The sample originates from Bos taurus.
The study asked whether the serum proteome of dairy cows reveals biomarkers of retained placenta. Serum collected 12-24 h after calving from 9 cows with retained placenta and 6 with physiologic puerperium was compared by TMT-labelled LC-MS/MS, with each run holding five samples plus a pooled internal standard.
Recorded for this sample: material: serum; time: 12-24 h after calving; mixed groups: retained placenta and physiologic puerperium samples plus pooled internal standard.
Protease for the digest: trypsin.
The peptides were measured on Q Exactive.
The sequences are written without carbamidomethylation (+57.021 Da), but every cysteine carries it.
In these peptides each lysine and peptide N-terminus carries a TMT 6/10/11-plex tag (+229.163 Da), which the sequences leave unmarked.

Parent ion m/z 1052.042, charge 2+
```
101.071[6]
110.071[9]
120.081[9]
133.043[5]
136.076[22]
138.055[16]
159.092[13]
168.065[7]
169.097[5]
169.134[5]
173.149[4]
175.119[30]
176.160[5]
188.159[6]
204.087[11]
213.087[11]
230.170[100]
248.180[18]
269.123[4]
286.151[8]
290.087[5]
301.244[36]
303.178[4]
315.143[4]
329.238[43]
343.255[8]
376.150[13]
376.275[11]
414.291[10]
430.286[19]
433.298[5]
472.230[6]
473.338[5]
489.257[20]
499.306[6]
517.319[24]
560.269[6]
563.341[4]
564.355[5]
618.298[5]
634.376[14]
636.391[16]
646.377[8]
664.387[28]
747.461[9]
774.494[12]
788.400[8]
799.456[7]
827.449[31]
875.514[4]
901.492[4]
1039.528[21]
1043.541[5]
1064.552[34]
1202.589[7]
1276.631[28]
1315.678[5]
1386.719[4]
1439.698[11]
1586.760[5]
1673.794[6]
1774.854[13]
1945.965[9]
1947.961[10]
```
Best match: VTSFYPDYIAVEWQR
Confidence: 0.99
Not ruled out: none in contention
Molecular formula: C97[13C]4H144N21[15N]O27; Matched intensity: 75%; Bonds covered: 13 of 14; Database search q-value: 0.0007; Observed mass: 2102.069 Da; Specificity: one end was not made by the enzyme; Residues the ladder does not order: P6-D7
Ions assigned:
175.119 → y1 +R
303.178 → y2 +Q
489.257 → y3 +W
618.298 → y4 +E
788.400 → y6 +AV
901.492 → y7 +I
1064.552 → y8 +Y
1276.631 → y10 +PD
1439.698 → y11 +Y
1586.760 → y12 +F
1673.794 → y13 +S
1774.854 → y14 +T
329.238 → b1 +V
430.286 → b2 +T
517.319 → b3 +S
664.387 → b4 +F
827.449 → b5 +Y
1039.528 → b7 +PD
1202.589 → b8 +Y
1315.678 → b9 +I
1386.719 → b10 +A
286.151 → y2-NH3
472.230 → y3-NH3
499.306 → b3-H2O
646.377 → b4-H2O
301.244 → a1
636.391 → a4
799.456 → a5
213.087 → internal-PD
315.143 → internal-WQ
376.150 → internal-YPD
560.269 → internal-PDYIA
101.071 → imm. Q
120.081 → imm. F
136.076 → imm. Y
159.092 → imm. W
230.170 → tag ion